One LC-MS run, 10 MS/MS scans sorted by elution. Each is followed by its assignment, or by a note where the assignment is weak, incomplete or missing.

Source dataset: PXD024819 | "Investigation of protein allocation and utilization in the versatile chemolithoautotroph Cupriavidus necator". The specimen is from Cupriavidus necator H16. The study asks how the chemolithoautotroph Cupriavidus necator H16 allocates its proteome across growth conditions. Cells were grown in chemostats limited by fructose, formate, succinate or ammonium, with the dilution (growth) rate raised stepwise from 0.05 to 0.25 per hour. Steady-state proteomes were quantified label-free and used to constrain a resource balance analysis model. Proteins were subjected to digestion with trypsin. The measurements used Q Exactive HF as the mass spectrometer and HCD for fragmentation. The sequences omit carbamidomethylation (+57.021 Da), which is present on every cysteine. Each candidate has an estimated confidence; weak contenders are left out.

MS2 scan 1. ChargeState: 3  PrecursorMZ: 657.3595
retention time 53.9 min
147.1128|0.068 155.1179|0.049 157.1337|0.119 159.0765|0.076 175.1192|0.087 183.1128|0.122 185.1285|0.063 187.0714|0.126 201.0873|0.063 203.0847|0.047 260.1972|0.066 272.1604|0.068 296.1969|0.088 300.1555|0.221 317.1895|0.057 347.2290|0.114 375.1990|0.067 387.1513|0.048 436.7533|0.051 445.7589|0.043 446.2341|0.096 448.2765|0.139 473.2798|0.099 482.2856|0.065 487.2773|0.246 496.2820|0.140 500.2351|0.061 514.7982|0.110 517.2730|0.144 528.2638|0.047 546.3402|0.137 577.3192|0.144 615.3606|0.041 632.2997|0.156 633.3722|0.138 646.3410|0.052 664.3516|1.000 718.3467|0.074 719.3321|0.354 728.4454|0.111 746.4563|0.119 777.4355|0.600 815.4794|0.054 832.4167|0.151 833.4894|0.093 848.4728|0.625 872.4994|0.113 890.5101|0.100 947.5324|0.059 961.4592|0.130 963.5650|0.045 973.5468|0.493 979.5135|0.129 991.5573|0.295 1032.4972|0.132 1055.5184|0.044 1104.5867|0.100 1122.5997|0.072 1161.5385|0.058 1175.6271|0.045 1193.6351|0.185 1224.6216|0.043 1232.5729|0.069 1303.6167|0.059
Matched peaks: 147.1128 = y1 +K, 260.1972 = y2 +L, 347.2290 = y3 +S, 448.2765 = y4 +T, 577.3192 = y5 +E, 664.3516 = y6 +S, 777.4355 = y7 +I, 848.4728 = y8 +A, 979.5135 = y9 +M, 1224.6216 = y12 +SGT, 183.1128 = b2 +(+26.02)-VG, 296.1969 = b3 +I, 546.3402 = b5 +LH, 633.3722 = b6 +S, 317.1895 = b6 2+, 746.4563 = b7 +L, 833.4894 = b8 +S, 890.5101 = b9 +G, 445.7589 = b9 2+, 991.5573 = b10 +T, 496.2820 = b10 2+, 1122.5997 = b11 +M, 1193.6351 = b12 +A, 646.3410 = y6-H2O, 615.3606 = b6-H2O, 728.4454 = b7-H2O, 815.4794 = b8-H2O, 872.4994 = b9-H2O, 436.7533 = b9-H2O 2+, 973.5468 = b10-H2O, 487.2773 = b10-H2O 2+, 1104.5867 = b11-H2O, 1175.6271 = b12-H2O, 155.1179 = a2, 963.5650 = a10, 157.1337 = int. AI-CO, 159.0765 = int. GT, 185.1285 = int. AI, 203.0847 = int. MA, 272.1604 = int. AIS
Proposed peptide: (+26.02)-VGILHSLSGTMAISETSLK
Confidence: moderate, 80%
Could also be: none found

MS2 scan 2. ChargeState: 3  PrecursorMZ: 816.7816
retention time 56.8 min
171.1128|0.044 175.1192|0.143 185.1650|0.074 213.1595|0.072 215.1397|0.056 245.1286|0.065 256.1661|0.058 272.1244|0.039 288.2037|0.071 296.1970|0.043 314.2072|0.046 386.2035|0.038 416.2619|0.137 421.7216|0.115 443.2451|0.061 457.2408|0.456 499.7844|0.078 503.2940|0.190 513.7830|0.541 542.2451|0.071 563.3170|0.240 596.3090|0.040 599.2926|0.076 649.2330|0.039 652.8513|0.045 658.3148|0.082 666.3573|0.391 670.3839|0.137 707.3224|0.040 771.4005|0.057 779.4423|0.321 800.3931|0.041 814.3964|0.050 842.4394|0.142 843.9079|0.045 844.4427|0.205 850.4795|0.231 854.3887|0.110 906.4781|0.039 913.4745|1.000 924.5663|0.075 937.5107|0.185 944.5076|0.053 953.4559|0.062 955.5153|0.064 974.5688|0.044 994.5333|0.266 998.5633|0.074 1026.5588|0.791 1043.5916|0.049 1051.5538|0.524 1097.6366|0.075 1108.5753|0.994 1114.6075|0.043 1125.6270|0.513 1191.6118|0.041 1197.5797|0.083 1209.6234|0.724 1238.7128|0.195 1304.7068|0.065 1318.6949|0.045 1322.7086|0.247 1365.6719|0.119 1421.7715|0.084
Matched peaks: 175.1192 = y1 +R, 288.2037 = y2 +I, 416.2619 = y4 +GA, 503.2940 = y5 +S, 666.3573 = y6 +Y, 779.4423 = y7 +L, 850.4795 = y8 +A, 937.5107 = y9 +S, 994.5333 = y10 +G, 1051.5538 = y11 +G, 1108.5753 = y12 +G, 1209.6234 = y13 +T, 1322.7086 = y14 +L, 1421.7715 = y15 +V, 658.3148 = b6, 771.4005 = b7 +I, 386.2035 = b7 2+, 842.4394 = b8 +A, 421.7216 = b8 2+, 913.4745 = b9 +A, 457.2408 = b9 2+, 1026.5588 = b10 +I, 513.7830 = b10 2+, 1125.6270 = b11 +V, 563.3170 = b11 2+, 1238.7128 = b12 +L, 670.3839 = b13 2+ +T, 1191.6118 = y13-H2O, 596.3090 = y13-H2O 2+, 1304.7068 = y14-H2O, 652.8513 = y14-H2O 2+, 944.5076 = y20-NH3 2+, 998.5633 = a10, 1097.6366 = a11, 185.1650 = int. IV-CO, 213.1595 = int. IV, 215.1397 = int. LT, 256.1661 = int. IAA, 296.1970 = int. VLT-H2O, 314.2072 = int. VLT
Proposed peptide: VGRTEDIAAIVLTGGGSALYSGAIR selected as M+1
Confidence: very high, 99%
Could also be: none found
PTMs: none | Matched intensity: 86% | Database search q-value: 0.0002 | From protein: PRTRC system protein D (PHG330, Q7WX12)

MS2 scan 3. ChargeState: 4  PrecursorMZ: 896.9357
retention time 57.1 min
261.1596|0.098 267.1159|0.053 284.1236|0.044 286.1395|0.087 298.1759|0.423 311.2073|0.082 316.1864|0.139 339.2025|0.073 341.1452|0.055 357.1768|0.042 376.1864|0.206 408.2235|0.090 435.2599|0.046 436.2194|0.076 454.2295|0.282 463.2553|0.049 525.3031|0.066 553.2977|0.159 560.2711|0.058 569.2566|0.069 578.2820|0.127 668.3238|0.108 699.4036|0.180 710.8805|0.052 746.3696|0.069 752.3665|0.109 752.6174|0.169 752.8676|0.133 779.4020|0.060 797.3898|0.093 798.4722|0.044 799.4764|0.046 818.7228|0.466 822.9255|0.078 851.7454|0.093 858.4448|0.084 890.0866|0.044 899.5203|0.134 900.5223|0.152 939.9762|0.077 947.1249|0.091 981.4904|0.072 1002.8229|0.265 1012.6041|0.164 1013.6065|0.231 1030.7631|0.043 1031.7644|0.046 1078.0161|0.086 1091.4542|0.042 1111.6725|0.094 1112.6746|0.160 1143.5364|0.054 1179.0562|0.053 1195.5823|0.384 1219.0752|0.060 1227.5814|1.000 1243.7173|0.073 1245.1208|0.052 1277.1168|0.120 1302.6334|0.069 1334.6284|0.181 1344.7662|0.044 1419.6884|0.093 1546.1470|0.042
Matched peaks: 710.8805 = y13 2+, 822.9255 = y15 2+ +SH, 858.4448 = y16 2+ +A, 939.9762 = y17 2+ +Y, 1078.0161 = y19 2+ +M(+15.99)E, 1143.5364 = y20 2+ +M, 1179.0562 = y21 2+ +A, 1227.5814 = y22 2+ +P, 818.7228 = y22 3+, 1277.1168 = y23 2+ +V, 851.7454 = y23 3+, 1334.6284 = y24 2+ +D, 890.0866 = y24 3+, 1419.6884 = y26 2+ +GL, 1002.8229 = y28 3+ +PA, 316.1864 = b3 +TTL, 463.2553 = b4 +F, 578.2820 = b5 +D, 746.3696 = b7 +PA, 1195.5823 = y22-CH4SO 2+, 1219.0752 = y22-NH3 2+, 1245.1208 = y23-CH4SO 2+, 1302.6334 = y24-CH4SO 2+, 298.1759 = b3-H2O, 560.2711 = b5-H2O, 435.2599 = a4, 261.1596 = int. LF, 284.1236 = int. DPA, 286.1395 = int. GLD, 339.2025 = int. PAGL, 341.1452 = int. DPAG, 357.1768 = int. AGLD, 376.1864 = int. LFD, 454.2295 = int. PAGLD, 553.2977 = int. PAGLDV
Proposed peptide: TTLFDPAGLDVPAMM(+15.99)EYASHSGTIEGFRGEVLR selected as M+1
Confidence: moderate, 80%
Could also be: TTLFDPAGLDVPAM(+15.99)MEYASHSGTIEGFRGEVLR selected as M+1 [very low, 5%]
From protein: Glutamate dehydrogenase (gdhA1, Q0KEF0)

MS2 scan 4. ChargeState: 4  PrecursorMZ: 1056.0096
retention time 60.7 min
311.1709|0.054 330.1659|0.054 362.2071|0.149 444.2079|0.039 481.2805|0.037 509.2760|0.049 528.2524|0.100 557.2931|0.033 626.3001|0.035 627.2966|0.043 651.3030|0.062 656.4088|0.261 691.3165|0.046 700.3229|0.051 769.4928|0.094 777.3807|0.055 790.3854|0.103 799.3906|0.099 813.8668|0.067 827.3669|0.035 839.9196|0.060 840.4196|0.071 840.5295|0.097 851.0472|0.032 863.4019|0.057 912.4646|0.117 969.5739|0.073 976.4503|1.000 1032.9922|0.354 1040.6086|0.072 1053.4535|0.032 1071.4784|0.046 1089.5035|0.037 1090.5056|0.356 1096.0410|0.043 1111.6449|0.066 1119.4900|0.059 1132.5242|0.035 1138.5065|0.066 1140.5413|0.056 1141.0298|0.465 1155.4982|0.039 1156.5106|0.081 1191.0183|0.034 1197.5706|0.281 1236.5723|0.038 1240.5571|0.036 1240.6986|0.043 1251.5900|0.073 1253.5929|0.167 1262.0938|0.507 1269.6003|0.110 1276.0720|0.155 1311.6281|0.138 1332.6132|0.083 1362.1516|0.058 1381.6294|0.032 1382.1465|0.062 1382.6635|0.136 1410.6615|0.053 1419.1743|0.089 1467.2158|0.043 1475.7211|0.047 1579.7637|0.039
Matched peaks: 528.2524 = y4, 912.4646 = y7 +LRD, 1253.5929 = y10 +PED, 627.2966 = y10 2+, 813.8668 = y14 2+, 863.4019 = y15 2+ +V, 976.4503 = y17 2+ +PE, 651.3030 = y17 3+, 1032.9922 = y18 2+ +L, 1090.5056 = y19 2+ +D, 1141.0298 = y20 2+ +T, 1197.5706 = y21 2+ +I, 1262.0938 = y22 2+ +E, 1311.6281 = y23 2+ +V, 1362.1516 = y24 2+ +T, 1419.1743 = y25 2+ +N, 1475.7211 = y26 2+ +L, 362.2071 = b3 +VVY, 509.2760 = b4 +F, 1156.5106 = b10, 1269.6003 = b11 +I, 1132.5242 = y20-NH3 2+, 1410.6615 = y25-NH3 2+, 1138.5065 = b10-H2O, 1251.5900 = b11-H2O, 1579.7637 = b14-H2O, 481.2805 = a4, 330.1659 = int. TVE, 444.2079 = int. NTVE
Proposed peptide: VVYFN(+0.98)SQDTTILNTVEITDLPEVACAAPEDLRDSHER selected as M+2
Confidence: moderate, 70%
Could also be: VVYFNSQ(+0.98)DTTILNTVEITDLPEVACAAPEDLRDSHER selected as M+2 [very low, 20%]
From protein: Hydrogenase expression/formation protein HoxQ (hoxQ, P31911)

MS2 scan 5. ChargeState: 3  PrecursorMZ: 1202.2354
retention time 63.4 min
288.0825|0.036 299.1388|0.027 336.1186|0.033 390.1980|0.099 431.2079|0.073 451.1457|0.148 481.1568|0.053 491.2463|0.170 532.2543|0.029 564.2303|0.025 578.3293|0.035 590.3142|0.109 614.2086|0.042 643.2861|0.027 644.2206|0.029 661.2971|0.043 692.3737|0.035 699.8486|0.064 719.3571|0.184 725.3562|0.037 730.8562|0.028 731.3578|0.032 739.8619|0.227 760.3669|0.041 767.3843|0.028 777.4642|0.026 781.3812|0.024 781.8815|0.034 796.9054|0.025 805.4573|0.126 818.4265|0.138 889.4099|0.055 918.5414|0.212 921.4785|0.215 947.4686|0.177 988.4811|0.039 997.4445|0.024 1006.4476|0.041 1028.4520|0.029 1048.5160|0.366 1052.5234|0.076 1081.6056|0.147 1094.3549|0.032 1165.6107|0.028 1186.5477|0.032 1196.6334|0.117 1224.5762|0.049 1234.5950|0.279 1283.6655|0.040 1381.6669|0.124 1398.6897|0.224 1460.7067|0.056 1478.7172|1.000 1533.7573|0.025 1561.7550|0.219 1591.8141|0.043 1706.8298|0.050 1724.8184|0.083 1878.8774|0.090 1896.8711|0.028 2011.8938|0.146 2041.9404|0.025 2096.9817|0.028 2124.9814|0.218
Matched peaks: 390.1980 = y4, 491.2463 = y5 +T, 590.3142 = y6 +V, 719.3571 = y7 +E, 818.4265 = y8 +V, 947.4686 = y9 +E, 1048.5160 = y10 +T, 1234.5950 = y11 +W, 1381.6669 = y12 +F, 1478.7172 = y13 +P, 739.8619 = y13 2+, 1591.8141 = y14 +L, 1706.8298 = y15 +D, 1878.8774 = y17 +GD, 2041.9404 = y18 +Y, 578.3293 = b5, 692.3737 = b7 +GG, 805.4573 = b8 +L, 918.5414 = b9 +L, 1081.6056 = b10 +Y, 1196.6334 = b11 +D, 1283.6655 = b12 +S, 1398.6897 = b13 +D, 699.8486 = b13 2+, 1561.7550 = b14 +Y, 781.3812 = b14 2+, 1724.8184 = b15 +Y, 1896.8711 = b17 +GD, 2011.8938 = b18 +D, 1006.4476 = b18 2+, 2124.9814 = b19 +L, 1460.7067 = y13-H2O, 730.8562 = y13-H2O 2+, 997.4445 = b18-H2O 2+, 777.4642 = a8, 1533.7573 = a14, 2096.9817 = a19, 288.0825 = int. GDD, 336.1186 = int. YGD, 431.2079 = int. PFW, 451.1457 = int. YGDD, 481.1568 = int. YDSD, 532.2543 = int. PFWT, 661.2971 = int. PFWTE, 760.3669 = int. PFWTEV, 731.3578 = y13-H2O 2+ iso1, 781.8815 = b14 2+ iso1
Proposed peptide: LVVEHGGLLYDSDYYGDDLPFWTEVEVTGGEK selected as M+2
Confidence: very high, 99%
Could also be: none found
PTMs: none | Matched intensity: 87% | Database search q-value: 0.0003

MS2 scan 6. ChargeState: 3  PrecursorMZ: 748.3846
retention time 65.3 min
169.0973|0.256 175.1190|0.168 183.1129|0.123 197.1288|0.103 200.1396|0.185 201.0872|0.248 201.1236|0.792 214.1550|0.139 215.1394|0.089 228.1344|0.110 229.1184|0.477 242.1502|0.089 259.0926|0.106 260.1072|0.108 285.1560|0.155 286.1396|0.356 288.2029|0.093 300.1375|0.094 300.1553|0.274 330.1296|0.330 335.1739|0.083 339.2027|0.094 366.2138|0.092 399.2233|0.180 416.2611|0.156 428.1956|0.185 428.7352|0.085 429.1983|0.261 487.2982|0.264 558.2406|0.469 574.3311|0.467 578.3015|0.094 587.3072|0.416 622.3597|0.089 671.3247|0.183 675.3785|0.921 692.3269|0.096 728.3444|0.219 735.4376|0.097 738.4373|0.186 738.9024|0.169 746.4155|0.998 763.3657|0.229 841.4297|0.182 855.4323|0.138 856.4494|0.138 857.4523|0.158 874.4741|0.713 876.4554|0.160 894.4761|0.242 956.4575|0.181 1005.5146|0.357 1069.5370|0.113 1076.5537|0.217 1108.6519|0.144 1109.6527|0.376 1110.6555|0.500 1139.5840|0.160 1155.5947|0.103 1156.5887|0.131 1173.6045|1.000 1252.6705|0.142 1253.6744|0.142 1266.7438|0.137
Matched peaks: 175.1190 = y1 +R, 288.2029 = y2 +L, 416.2611 = y3 +Q, 487.2982 = y4 +A, 574.3311 = y5 +S, 675.3785 = y6 +T, 746.4155 = y7 +A, 874.4741 = y8 +Q, 1005.5146 = y9 +M, 1076.5537 = y10 +A, 1173.6045 = y11 +P, 587.3072 = y11 2+, 229.1184 = b2 +DI, 300.1553 = b3 +A, 429.1983 = b4 +E, 558.2406 = b5 +E, 671.3247 = b6 +I, 728.3444 = b7 +G, 841.4297 = b8 +L, 956.4575 = b9 +D, 1069.5370 = b10 +L, 857.4523 = y8-NH3, 428.7352 = y8-H2O 2+, 1155.5947 = y11-H2O, 578.3015 = y11-H2O 2+, 201.1236 = a2, 169.0973 = int. PA, 201.0872 = int. AE, 214.1550 = int. QL-CO, 242.1502 = int. QL, 259.0926 = int. EE, 260.1072 = int. MQ, 286.1396 = int. GLD, 300.1375 = int. PAM, 330.1296 = int. AEE, 399.2233 = int. IGLD, 428.1956 = int. PAMQ, 1156.5887 = y11-H2O iso1
Proposed peptide: DIAEEIGLDLPAMQATSAQLR selected as M+1
Confidence: very high, 99%
Could also be: none found
PTMs: none | Matched intensity: 73% | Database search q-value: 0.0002 | From protein: 3-Hydroxyisobutyrate dehydrogenase (H16_A3004, Q0K7E1)

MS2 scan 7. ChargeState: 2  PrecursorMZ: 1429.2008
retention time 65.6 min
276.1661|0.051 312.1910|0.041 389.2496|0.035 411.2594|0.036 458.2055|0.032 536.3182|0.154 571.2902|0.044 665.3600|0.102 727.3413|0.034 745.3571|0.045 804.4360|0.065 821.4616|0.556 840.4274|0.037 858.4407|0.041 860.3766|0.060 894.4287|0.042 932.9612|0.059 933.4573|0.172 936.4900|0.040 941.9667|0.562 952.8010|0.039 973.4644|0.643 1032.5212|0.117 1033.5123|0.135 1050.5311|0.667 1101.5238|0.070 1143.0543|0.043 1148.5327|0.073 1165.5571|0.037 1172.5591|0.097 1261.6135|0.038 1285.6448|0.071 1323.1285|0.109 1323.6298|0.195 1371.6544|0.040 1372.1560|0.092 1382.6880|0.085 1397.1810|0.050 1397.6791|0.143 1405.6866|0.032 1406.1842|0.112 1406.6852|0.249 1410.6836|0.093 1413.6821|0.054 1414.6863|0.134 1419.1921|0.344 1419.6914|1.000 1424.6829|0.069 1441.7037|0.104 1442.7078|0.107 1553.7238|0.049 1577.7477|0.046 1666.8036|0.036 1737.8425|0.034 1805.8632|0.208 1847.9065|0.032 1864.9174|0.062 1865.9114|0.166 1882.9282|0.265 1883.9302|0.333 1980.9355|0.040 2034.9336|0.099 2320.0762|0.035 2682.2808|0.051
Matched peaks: 276.1661 = y2 +TR, 389.2496 = y3 +L, 536.3182 = y4 +F, 665.3600 = y5 +E, 821.4616 = y6 +R, 936.4900 = y7 +D, 1050.5311 = y8 +N, 1165.5571 = y9 +D, 1441.7037 = y11 +YL, 1882.9282 = y15, 941.9667 = y15 2+, 1143.0543 = y19 2+, 1323.1285 = y22 2+ +TVC, 1371.6544 = y23 2+ +P, 312.1910 = b3 +IPT, 411.2594 = b4 +V, 571.2902 = b5 +C, 745.3571 = b7 +SS, 858.4407 = b8 +L, 973.4644 = b9 +D, 1101.5238 = b10 +Q, 1172.5591 = b11 +A, 1285.6448 = b12 +L, 1414.6863 = b13 +E, 1577.7477 = b14 +Y, 1805.8632 = b16 +LD, 2034.9336 = b18 +ND, 2320.0762 = b20 +RE, 804.4360 = y6-NH3, 1032.5212 = y8-H2O, 1033.5123 = y8-NH3, 1148.5327 = y9-NH3, 1261.6135 = y10-NH3, 1424.6829 = y11-NH3, 1553.7238 = y12-NH3, 1666.8036 = y13-NH3, 1737.8425 = y14-NH3, 1864.9174 = y15-H2O, 1865.9114 = y15-NH3, 932.9612 = y15-H2O 2+, 933.4573 = y15-NH3 2+, 1980.9355 = y16-NH3, 727.3413 = b7-H2O, 840.4274 = b8-H2O, 1419.1921 = p-H2O 2+, 1419.6914 = p-NH3 2+, 458.2055 = int. PTVC, 1323.6298 = y22 2+ iso1, 1372.1560 = y23 2+ iso1, 1442.7078 = y11 iso1, 1883.9302 = y15 iso1
Proposed peptide: IPTVCSSLDQALEYLDNDREFLTR selected as M+2
Confidence: very high, 99%
Could also be: none found
PTMs: only the fixed ones | Matched intensity: 88% | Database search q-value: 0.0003 | From protein: Glutamine synthetase (glnA1, Q0K990)

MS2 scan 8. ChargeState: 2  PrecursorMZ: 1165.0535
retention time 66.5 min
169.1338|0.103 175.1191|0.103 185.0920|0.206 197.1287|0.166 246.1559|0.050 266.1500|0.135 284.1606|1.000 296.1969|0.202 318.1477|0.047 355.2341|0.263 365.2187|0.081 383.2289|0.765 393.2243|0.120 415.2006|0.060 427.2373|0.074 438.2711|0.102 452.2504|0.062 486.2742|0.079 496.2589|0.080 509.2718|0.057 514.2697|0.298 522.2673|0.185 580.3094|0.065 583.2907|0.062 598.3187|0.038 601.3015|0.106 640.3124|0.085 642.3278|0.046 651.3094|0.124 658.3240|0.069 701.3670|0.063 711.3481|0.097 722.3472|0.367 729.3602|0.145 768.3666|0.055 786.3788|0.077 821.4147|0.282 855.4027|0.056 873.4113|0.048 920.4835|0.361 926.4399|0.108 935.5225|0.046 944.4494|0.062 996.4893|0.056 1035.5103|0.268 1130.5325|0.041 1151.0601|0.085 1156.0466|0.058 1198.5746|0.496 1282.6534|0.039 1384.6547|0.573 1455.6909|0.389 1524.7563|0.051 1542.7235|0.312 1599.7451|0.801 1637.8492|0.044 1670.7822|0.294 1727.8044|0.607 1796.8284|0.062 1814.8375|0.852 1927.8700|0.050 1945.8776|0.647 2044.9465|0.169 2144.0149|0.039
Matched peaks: 175.1191 = y1 +R, 246.1559 = y2 +A, 393.2243 = y3 +F, 522.2673 = y4 +E, 651.3094 = y5 +E, 722.3472 = y6 +A, 821.4147 = y7 +V, 920.4835 = y8 +V, 1035.5103 = y9 +D, 1198.5746 = y10 +Y, 1384.6547 = y11 +W, 1455.6909 = y12 +A, 1542.7235 = y13 +S, 1599.7451 = y14 +G, 1670.7822 = y15 +A, 1727.8044 = y16 +G, 1814.8375 = y17 +S, 1945.8776 = y18 +M, 2044.9465 = y19 +V, 2144.0149 = y20 +V, 185.0920 = b2 +SP, 284.1606 = b3 +V, 383.2289 = b4 +V, 514.2697 = b5 +M, 601.3015 = b6 +S, 658.3240 = b7 +G, 729.3602 = b8 +A, 786.3788 = b9 +G, 873.4113 = b10 +S, 944.4494 = b11 +A, 1130.5325 = b12 +W, 1796.8284 = y17-H2O, 1927.8700 = y18-H2O, 266.1500 = b3-H2O, 365.2187 = b4-H2O, 496.2589 = b5-H2O, 583.2907 = b6-H2O, 640.3124 = b7-H2O, 711.3481 = b8-H2O, 768.3666 = b9-H2O, 855.4027 = b10-H2O, 926.4399 = b11-H2O, 355.2341 = a4, 486.2742 = a5, 701.3670 = a8, 1156.0466 = p-NH3 2+, 169.1338 = int. PV-CO, 197.1287 = int. PV, 296.1969 = int. PVV, 318.1477 = int. VMS, 427.2373 = int. PVVM
Proposed peptide: SPVVMSGAGSAWYDVVAEEFAR selected as M+1
Confidence: very high, 99%
Could also be: none found
PTMs: none | Matched intensity: 94% | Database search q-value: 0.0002 | From protein: Amino acid aldolase or racemase (H16_B1211, Q0K1X3)

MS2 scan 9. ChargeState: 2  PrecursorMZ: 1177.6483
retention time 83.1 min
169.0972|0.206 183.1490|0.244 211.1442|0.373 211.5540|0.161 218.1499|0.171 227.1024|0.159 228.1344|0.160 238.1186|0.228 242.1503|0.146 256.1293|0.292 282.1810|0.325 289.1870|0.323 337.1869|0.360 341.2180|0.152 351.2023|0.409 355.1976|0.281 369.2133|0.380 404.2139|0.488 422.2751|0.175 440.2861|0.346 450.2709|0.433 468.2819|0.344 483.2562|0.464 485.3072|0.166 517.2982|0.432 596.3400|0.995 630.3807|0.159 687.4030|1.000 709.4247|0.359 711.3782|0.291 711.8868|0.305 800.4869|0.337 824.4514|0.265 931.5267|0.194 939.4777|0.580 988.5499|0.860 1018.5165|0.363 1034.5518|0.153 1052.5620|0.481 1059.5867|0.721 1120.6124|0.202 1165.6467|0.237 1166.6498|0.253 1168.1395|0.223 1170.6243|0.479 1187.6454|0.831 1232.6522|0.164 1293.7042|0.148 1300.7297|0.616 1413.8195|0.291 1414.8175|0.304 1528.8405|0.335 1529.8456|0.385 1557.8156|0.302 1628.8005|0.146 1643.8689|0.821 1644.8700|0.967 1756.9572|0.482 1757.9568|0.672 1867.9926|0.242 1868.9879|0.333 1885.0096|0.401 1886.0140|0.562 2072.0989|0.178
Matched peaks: 218.1499 = y2 +AK, 289.1870 = y3 +A, 404.2139 = y4 +D, 517.2982 = y5 +L, 630.3807 = y6 +L, 687.4030 = y7 +G, 800.4869 = y8 +I, 931.5267 = y9 +M, 988.5499 = y10 +G, 1059.5867 = y11 +A, 1187.6454 = y12 +Q, 1300.7297 = y13 +I, 1413.8195 = y14 +L, 1528.8405 = y15 +D, 1643.8689 = y16 +D, 1756.9572 = y17 +I, 1885.0096 = y18 +Q, 211.1442 = b2 +LP, 282.1810 = b3 +A, 369.2133 = b4 +S, 468.2819 = b5 +V, 596.3400 = b6 +Q, 709.4247 = b7 +I, 824.4514 = b8 +D, 939.4777 = b9 +D, 1052.5620 = b10 +L, 1165.6467 = b11 +I, 1293.7042 = b12 +Q, 1170.6243 = y12-NH3, 1867.9926 = y18-NH3, 351.2023 = b4-H2O, 450.2709 = b5-H2O, 1034.5518 = b10-H2O, 183.1490 = a2, 341.2180 = a4, 440.2861 = a5, 1168.1395 = p-NH3 2+, 169.0972 = int. PA, 228.1344 = int. VQ, 238.1186 = int. PAS-H2O, 242.1503 = int. QI, 256.1293 = int. PAS, 355.1976 = int. PASV, 483.2562 = int. PASVQ, 1166.6498 = b11 iso1, 1414.8175 = y14 iso1, 1529.8456 = y15 iso1, 1644.8700 = y16 iso1, 1757.9568 = y17 iso1, 1868.9879 = y18-NH3 iso1, 1886.0140 = y18 iso1
Proposed peptide: LPASVQIDDLIQAGMIGLLDAAK selected as M+2
Confidence: very high, 99%
Could also be: none found
PTMs: none | Matched intensity: 88% | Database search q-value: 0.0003 | From protein: RNA polymerase sigma factor FliA (fliA, Q0K4L7)

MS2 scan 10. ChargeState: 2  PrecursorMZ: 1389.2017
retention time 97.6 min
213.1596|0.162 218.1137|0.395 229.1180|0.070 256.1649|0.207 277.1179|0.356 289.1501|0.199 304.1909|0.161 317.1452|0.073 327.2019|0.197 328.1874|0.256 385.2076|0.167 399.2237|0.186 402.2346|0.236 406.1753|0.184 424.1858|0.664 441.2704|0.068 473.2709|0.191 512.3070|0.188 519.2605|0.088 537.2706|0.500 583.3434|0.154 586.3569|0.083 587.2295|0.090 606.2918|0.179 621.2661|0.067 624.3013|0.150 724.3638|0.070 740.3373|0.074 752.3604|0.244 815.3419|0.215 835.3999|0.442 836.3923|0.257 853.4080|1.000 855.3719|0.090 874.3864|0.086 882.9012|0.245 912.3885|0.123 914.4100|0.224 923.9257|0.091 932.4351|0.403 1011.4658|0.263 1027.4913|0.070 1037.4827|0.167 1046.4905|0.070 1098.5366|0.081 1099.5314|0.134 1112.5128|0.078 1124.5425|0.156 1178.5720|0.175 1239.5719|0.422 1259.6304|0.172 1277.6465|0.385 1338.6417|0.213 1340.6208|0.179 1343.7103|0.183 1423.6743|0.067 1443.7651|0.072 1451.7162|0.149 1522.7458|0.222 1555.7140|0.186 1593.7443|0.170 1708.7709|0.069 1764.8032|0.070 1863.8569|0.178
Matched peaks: 218.1137 = y2 +AQ, 289.1501 = y3 +A, 402.2346 = y4 +L, 473.2709 = y5 +A, 586.3569 = y6 +L, 277.1179 = b2 +EF, 424.1858 = b3 +F, 537.2706 = b4 +I, 624.3013 = b5 +S, 752.3604 = b6 +Q, 853.4080 = b7 +T, 1178.5720 = b10 +PDL, 1277.6465 = b11 +V, 1764.8032 = b16, 1863.8569 = b17 +V, 385.2076 = y4-NH3, 406.1753 = b3-H2O, 519.2605 = b4-H2O, 606.2918 = b5-H2O, 835.3999 = b7-H2O, 1259.6304 = b11-H2O, 724.3638 = a6, 213.1596 = int. LV, 229.1180 = int. DL, 256.1649 = int. ALA, 317.1452 = int. SQT, 327.2019 = int. ALAA, 328.1874 = int. DLV, 399.2237 = int. DVLA, 441.2704 = int. IDVL
Proposed peptide: EFFISQTPDLVDEADGVIDVLALAAQ selected as M+1
Confidence: very high, 99%
Could also be: none found
PTMs: none | Matched intensity: 58% | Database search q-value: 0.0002 | From protein: SMC family ATPase (PHG289, Q7WX53)